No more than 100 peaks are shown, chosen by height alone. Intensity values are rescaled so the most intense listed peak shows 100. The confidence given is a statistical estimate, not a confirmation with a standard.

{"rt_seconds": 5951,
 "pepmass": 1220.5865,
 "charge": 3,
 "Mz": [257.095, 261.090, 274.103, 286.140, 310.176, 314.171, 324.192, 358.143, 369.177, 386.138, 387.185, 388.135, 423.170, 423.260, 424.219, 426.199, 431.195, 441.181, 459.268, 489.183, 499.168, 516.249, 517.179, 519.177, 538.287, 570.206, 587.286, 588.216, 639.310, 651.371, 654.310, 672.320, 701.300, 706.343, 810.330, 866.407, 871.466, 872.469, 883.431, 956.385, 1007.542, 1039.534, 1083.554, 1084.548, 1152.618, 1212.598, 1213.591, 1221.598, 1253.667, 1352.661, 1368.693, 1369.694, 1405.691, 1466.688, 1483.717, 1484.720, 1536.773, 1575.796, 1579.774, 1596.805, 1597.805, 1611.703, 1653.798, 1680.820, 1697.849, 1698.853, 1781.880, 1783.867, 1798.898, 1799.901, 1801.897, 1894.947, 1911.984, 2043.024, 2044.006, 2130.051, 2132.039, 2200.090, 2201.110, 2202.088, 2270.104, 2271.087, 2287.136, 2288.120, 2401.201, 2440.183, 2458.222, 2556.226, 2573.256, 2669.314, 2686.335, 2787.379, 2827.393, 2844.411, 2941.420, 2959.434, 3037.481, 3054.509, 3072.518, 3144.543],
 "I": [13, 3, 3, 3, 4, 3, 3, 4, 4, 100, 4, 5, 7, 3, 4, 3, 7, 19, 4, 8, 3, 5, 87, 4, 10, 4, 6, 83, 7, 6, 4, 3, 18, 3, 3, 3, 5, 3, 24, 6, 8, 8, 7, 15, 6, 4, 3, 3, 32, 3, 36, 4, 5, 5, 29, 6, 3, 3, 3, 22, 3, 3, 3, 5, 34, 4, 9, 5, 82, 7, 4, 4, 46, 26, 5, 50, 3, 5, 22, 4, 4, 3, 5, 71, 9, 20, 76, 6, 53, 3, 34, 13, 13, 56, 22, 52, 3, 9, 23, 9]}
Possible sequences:
  C[+39.9949]LEMALDGTLDGLSASMITTLDDTLRPFSQNYK	0.75
Precursor neutral mass: 3658.738 Da
Annotated peaks:
- 257.095: b2
- 261.090: internal EM
- 274.103: internal DGT
- 286.140: internal LDG
- 310.176: y2
- 358.143: a3
- 386.138: b3
- 387.185: internal LDGT
- 424.219: y3
- 431.195: internal MALD
- 489.183: a4
- 499.168: b4-H2O
- 517.179: b4
- 570.206: b5-H2O
- 588.216: b5
- 639.310: y5
- 701.300: b6
- 866.407: y7-NH3
- 883.431: y7
- 956.385: b9-H2O
- 1039.534: y8
- 1152.618: y9
- 1253.667: y10
- 1368.693: y11
- 1369.694: y11 isotope
- 1466.688: y12-NH3
- 1483.717: y12
- 1484.720: y12 isotope
- 1536.773: y28 2+
- 1579.774: y13-NH3
- 1596.805: y13
- 1597.805: y13 isotope
- 1680.820: y14-NH3
- 1697.849: y14
- 1698.853: y14 isotope
- 1781.880: y15-NH3
- 1798.898: y15
- 1799.901: y15 isotope
- 1894.947: y16-NH3
- 1911.984: y16
- 2043.024: y17
- 2130.051: y18
- 2201.110: y19
- 2270.104: y20-H2O
- 2288.120: y20
- 2401.201: y21
- 2458.222: y22
- 2556.226: y23-NH3
- 2573.256: y23
- 2669.314: y24-NH3
- 2686.335: y24
- 2787.379: y25
- 2827.393: y26-NH3
- 2844.411: y26
- 2941.420: y27-H2O
- 2959.434: y27
- 3054.509: y28-H2O
- 3072.518: y28

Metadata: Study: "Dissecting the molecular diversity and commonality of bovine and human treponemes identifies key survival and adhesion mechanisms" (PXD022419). Recorded for this sample: organism: Treponema phagedenis; material: cell pellet. Cleavage enzyme: trypsin. The experiment used Q Exactive as its mass spectrometer.